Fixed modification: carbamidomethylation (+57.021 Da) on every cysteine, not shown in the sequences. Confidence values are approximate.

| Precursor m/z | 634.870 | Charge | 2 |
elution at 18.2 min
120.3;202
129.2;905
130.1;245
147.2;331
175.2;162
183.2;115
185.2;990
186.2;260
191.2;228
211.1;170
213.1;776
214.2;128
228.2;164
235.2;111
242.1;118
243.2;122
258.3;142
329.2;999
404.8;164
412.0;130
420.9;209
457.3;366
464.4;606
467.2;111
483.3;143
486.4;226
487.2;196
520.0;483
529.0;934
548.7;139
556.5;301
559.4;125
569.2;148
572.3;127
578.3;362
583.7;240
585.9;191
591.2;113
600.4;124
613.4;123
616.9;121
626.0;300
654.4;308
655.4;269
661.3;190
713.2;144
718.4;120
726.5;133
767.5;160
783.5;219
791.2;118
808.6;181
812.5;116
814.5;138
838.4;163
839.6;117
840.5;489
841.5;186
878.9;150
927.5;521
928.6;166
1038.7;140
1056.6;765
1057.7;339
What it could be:
* QLSNLLNLPTR (65%)
Neutral mass: 1267.725 Da
What each peak is:
* 175.2 = y1
* 242.1 = b2
* 258.3 = y2-H2O
* 329.2 = b3
* 486.4 = y4
* 556.5 = b5
* 600.4 = y5
* 626.0 = precursor-H2O^2
* 783.5 = b7
* 808.6 = y7-H2O

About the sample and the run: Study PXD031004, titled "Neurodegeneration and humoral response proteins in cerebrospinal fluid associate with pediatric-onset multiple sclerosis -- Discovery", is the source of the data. Source species: Homo sapiens. Digest: trypsin. Run on Orbitrap Fusion. The fragment scans are low resolution (about ±0.5 m/z).